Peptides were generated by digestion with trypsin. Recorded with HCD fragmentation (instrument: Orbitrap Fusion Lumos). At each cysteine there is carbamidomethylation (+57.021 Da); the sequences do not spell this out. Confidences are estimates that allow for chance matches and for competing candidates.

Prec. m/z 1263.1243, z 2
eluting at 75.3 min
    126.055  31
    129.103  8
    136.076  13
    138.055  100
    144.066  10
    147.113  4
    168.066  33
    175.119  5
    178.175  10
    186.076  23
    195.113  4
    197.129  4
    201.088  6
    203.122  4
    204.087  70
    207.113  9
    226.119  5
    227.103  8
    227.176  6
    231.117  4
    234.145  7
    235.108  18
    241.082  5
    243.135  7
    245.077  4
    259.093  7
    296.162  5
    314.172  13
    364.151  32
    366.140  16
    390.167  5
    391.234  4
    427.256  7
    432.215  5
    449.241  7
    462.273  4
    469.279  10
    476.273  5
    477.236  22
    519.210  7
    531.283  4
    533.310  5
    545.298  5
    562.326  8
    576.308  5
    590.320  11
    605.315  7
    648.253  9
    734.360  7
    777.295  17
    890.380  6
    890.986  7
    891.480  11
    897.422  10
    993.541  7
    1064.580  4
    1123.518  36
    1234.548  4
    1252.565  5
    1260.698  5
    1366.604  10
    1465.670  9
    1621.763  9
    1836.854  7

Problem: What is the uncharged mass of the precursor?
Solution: By the relation M = (m/z − 1.00728) × 2, M is 2524.234 Da.

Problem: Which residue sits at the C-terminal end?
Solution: K, that is, lysine.

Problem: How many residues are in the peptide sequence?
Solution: 22 residues.

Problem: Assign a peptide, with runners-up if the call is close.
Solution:
1) YAELLVSQGVVNQ[+0.9840]PEYEEEISK (90%)
2) YAELLVSQGVVN[+0.9840]QPEYEEEISK (10%)

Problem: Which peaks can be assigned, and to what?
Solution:
y1 147.113
y2 234.145
y4 476.273
y5 605.315
y6 734.360
y7 897.422
y9 1123.518
y10 1252.565
y11 1366.604
y12 1465.670
y14 1621.763
y16 1836.854
b2 235.108
b3 364.151
b4 477.236
b5 590.320
y1-H2O 129.103
y10-H2O 1234.548
a2 207.113
a4 449.241
a5 562.326
int. AEL-H2O 296.162
int. AEL 314.172
int. PEY 390.167
int. AELL 427.256
int. Q[+0.9840]PEY 519.210
int. PEYEE 648.253
int. PEYEEE 777.295
imm(Y) 136.076

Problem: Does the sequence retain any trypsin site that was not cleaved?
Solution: No missed sites.

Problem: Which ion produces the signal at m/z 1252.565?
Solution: At m/z 1252.565: y10, corresponding to the last 10 residues (QPEYEEEISK), charge 1+.

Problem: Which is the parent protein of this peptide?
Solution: 2-oxoglutarate dehydrogenase complex component E1 (OGDH, Q02218, Homo sapiens), residues 540 to 561 (shared; other genes: 3).